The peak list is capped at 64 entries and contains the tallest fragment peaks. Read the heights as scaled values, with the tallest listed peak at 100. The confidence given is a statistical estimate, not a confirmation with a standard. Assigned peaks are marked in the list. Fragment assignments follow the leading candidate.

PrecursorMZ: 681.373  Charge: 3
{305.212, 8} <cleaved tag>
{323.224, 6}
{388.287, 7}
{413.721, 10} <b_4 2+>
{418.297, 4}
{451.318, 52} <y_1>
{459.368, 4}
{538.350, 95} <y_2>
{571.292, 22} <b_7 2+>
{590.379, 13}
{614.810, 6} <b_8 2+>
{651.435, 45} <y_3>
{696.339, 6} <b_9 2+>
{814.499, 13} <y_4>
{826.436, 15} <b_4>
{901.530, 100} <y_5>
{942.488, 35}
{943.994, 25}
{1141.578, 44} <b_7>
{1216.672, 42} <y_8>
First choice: (tmtpro)-SRYDSIDSYLSK(tmtpro) 0.99
Modifications: a TMTpro tag on the N-terminus and a TMTpro tag on K12
Elemental formula: C78[13C]14H146N18[15N]4O29
Calculated monoisotopic mass: 2041.0977 Da
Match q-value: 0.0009
From protein: Glutamate--cysteine ligase catalytic subunit (GCLC, P48506)
Species: Homo sapiens
Measured neutral mass: 2041.097 Da
Order taken from the database: S1-D4, S5-D7

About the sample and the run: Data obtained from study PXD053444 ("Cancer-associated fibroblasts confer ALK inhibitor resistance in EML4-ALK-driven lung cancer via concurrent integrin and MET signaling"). The origin of the sample is Homo sapiens. Sample conditions: run type: fraction series; extract: whole proteome (no phospho-enrichment); tmt channels: vehicle (DMSO) or ALK inhibitor (AL1), monoculture or coculture with fibroblasts, 4 replicates each; fraction: 16. Peptides were produced with trypsin as the protease. Measured on Q Exactive.